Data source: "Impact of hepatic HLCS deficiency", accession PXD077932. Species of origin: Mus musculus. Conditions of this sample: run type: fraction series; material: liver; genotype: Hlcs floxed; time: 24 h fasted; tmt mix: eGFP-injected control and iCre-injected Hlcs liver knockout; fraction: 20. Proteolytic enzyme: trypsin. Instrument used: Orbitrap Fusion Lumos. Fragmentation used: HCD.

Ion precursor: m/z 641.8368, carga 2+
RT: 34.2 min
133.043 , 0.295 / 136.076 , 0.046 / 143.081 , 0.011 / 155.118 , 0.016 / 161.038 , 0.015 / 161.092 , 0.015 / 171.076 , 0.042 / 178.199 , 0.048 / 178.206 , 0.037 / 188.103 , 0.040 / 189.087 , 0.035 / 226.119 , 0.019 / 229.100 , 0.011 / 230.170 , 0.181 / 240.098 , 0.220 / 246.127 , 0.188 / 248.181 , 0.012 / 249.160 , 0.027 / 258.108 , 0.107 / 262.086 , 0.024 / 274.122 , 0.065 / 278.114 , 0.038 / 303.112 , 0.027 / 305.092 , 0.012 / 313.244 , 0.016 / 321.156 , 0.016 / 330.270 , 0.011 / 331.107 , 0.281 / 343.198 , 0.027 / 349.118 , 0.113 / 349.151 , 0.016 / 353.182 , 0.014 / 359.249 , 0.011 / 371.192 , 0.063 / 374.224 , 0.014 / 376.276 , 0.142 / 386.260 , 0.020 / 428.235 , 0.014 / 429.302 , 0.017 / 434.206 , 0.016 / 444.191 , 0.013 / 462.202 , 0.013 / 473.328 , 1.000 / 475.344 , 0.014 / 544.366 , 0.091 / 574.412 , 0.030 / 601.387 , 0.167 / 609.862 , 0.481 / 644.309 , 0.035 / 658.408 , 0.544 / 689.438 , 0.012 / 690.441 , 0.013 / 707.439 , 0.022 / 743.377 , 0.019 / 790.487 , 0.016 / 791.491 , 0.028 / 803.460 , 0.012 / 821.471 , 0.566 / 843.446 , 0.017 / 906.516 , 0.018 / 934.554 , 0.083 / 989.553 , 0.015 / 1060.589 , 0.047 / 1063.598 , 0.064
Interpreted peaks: y2 = 473.328; y6 = 821.471; y5 = 658.408; imm. C(cam) = 133.043; b3-H2O = 331.107; C[Carbamidomethyl]I-CO internal = 246.127; cleaved tag = 230.170; y4 = 601.387; y1 = 376.276; b3 = 349.118; y3 = 544.366; y7 = 934.554; C[Carbamidomethyl]I internal = 274.122; imm. Y = 136.076; b2-H2O = 171.076; YGG internal = 278.114; b2 = 189.087; TC[Carbamidomethyl] internal = 262.086; GAP internal = 226.119; a4 = 434.206; YGGA internal = 349.151; a2 = 161.092; b4-H2O = 444.191; b4 = 462.202; y1-NH3 = 359.249
Putative peptide: STC[Carbamidomethyl]IYGGAPK[TMT6plex]
Posterior probability: 99%
Chemical formula: C53[13C]4H92N13[15N]O17S
Calculated mass: 1281.6590 Da
Precursor mass error: +0.0 ppm
Share of listed intensity explained: 71%
Cleavages seen: 8 of 9
Observed mass: 1281.659 Da